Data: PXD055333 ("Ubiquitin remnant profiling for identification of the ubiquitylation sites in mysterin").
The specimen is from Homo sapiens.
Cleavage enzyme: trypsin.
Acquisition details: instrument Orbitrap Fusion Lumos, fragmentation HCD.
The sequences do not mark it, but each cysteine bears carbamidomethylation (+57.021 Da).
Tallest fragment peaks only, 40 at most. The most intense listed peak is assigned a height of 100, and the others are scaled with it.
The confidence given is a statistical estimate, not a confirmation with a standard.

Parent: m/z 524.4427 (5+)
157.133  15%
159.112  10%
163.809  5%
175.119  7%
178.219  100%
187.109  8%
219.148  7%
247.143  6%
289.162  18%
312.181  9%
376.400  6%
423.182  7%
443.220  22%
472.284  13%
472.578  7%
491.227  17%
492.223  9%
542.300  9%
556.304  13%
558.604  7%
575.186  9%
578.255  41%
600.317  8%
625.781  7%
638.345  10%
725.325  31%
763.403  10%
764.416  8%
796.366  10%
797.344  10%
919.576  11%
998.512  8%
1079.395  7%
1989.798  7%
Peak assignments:
| m/z | ion |
|---|---|
| 725.325 | y12-H2O++ |
| 443.220 | y3+ |
| 157.133 | a2+ |
| 556.304 | y4+ |
| 312.181 | y2+ |
| 175.119 | y1+ |
| 1989.798 | y16-NH3+ |
Call: ALK[+114.0429]GQYNFDHPDAFDNDLMHR
Match confidence: about even, 60%
Observed mass: 2617.177 Da